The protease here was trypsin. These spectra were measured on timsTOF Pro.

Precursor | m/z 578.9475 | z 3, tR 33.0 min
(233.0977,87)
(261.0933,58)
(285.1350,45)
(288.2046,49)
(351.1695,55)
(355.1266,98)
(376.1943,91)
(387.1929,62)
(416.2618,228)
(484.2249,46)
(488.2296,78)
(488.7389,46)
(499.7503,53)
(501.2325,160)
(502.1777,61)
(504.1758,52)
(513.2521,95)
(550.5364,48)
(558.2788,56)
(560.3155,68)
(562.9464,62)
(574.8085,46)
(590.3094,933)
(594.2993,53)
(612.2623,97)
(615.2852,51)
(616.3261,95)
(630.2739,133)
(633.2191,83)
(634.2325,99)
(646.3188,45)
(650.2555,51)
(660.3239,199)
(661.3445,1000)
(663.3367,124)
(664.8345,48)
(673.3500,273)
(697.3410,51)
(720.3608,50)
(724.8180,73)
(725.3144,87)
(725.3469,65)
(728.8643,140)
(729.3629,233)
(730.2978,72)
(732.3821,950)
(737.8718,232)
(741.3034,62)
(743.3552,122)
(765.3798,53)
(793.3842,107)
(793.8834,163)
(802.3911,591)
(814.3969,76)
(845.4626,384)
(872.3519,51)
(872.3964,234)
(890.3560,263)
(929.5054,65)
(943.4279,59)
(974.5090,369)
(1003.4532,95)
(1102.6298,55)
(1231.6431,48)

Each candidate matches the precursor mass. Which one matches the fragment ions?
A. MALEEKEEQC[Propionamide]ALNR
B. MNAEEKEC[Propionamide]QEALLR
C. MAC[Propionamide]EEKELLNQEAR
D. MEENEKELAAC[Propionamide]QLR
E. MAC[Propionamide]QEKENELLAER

Result: D, MEENEKELAAC[Propionamide]QLR.

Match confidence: 99%
Fragment assignments: 233.0977 is a2, 261.0933 is b2, 288.2046 is y2, 416.2618 is y3, 501.2325 is internal ENEK, 502.1777 is internal EENE, 504.1758 is b4, 590.3094 is y4, 616.3261 is y10^2+, 633.2191 is b5, 661.3445 is y5, 664.8345 is y11-17^2+, 673.3500 is y11^2+, 728.8643 is y12-18^2+, 729.3629 is y12-17^2+, 732.3821 is y6, 737.8718 is y12^2+, 793.3842 is y13-18^2+, 793.8834 is y13-17^2+, 802.3911 is y13^2+, 845.4626 is y7, 872.3519 is b7-18, 890.3560 is b7, 974.5090 is y8, 1231.6431 is y10
Probably co-isolated: FHGC[Propionamide]VDEDVFHNSR/3 at m/z 578.26, with 285.1350 is b2, 376.1943 is y3, 513.2521 is y4, 660.3239 is y5, 730.2978 is b6, 1003.4532 is y8